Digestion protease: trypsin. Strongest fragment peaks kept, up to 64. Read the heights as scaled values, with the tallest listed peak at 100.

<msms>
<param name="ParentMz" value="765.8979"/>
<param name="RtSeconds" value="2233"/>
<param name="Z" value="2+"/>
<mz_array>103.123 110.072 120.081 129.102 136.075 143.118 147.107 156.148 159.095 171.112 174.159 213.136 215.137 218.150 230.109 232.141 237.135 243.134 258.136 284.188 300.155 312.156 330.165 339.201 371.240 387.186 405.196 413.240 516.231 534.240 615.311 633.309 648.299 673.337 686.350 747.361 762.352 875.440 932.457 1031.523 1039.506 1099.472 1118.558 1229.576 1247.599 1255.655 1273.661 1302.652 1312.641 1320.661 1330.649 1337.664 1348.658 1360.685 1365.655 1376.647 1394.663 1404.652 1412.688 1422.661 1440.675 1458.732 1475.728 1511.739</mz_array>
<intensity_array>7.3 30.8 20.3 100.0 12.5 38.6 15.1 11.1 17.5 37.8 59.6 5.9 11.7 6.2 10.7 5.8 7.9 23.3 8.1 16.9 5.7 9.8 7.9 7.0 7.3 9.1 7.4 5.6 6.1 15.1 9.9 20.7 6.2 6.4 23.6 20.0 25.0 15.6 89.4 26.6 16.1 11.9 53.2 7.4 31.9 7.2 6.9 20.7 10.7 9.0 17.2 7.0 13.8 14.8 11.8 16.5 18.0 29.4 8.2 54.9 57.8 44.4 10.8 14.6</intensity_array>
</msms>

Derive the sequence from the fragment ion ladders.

The neutral mass is 1529.781 Da for the 2+ precursor at m/z 765.8979.

For the y series, read from the C-terminus and start from water plus a proton (19.018):
y? 405.196: +386.178 = a gap that this step does not resolve
y? 534.240: +129.044 = E
y? 633.309: +99.069 = V
y? 762.352: +129.043 = E
y? 875.440: +113.088 = L/I
y? 932.457: +57.017 = G
y? 1031.523: +99.066 = V
y? 1118.558: +87.035 = S
y? 1247.599: +129.041 = E
y? 1360.685: +113.086 = L/I
End of the y ladder to MH+: 170.10 = possibly A + V, or G + L/I (order not shown)

b ions in order from the N-terminus, measured from a proton (1.007):
b2 171.112: +170.105 = possibly A + V, or G + L/I (order not shown)
b4 413.240: +242.128 = possibly E + L/I, or K + N (order not shown)

Combined: [170.105 Da]LESVGLEVE[386.178 Da]. These steps give only the mass of each gap. L is written for L/I.

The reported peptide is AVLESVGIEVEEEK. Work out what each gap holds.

170.105: AV, 170.106 by calculation
386.178: EEK, 386.180 by calculation
The peptide's calculated mass is 1529.782 Da.

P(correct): 99%
What each peak is:
y3	405.196
y4	534.240
y5	633.309
y6	762.352
y7	875.440
y8	932.457
y9	1031.523
y10	1118.558
y11	1247.599
y12	1360.685
b2	171.112
b4	413.240
y1-H2O	129.102
y3-H2O	387.186
y4-H2O	516.231
a2	143.118
int GIE	300.155
int LES-H2O	312.156
int LES	330.165